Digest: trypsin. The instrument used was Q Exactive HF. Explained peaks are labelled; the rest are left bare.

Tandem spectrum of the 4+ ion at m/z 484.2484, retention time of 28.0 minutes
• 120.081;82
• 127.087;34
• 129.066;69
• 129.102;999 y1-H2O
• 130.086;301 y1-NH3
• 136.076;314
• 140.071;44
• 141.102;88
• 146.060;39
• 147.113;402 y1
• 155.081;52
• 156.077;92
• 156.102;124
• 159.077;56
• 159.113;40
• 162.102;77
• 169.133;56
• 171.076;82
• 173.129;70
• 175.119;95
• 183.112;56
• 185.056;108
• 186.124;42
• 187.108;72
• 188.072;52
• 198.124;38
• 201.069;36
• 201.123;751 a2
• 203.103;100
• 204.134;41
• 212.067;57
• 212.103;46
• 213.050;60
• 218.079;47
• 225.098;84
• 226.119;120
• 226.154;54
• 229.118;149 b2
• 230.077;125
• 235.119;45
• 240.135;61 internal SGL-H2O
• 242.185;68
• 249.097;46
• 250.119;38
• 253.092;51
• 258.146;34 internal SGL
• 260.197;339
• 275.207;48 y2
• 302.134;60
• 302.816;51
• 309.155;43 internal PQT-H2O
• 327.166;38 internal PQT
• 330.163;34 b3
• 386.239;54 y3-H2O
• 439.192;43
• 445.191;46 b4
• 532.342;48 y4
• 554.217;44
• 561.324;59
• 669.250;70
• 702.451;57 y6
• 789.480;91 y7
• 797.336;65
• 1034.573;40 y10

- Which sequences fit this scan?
  DITDPQTESSASGLKEKK (99%)